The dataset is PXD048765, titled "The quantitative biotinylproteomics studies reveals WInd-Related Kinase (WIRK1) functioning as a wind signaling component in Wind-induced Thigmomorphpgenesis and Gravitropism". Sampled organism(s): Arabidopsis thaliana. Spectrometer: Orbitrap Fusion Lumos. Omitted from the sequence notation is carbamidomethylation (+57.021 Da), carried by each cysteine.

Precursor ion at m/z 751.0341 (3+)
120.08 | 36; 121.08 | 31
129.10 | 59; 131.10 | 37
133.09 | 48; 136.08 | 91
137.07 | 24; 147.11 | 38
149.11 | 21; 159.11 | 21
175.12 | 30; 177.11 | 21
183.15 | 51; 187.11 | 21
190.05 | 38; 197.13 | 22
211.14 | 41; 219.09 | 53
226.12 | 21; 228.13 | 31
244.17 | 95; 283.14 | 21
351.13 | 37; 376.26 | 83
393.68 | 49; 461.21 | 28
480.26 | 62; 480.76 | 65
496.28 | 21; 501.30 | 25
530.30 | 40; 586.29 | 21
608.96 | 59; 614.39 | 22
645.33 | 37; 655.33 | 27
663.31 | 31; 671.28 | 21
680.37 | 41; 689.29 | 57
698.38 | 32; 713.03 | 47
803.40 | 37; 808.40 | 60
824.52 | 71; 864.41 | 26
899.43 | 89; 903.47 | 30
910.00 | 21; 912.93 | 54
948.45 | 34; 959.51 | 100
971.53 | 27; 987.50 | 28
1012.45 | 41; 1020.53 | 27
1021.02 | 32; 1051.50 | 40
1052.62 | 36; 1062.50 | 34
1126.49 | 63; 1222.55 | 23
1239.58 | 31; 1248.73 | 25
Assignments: nothing assigned
Rank 1: none found
Measured neutral mass: 2250.080 Da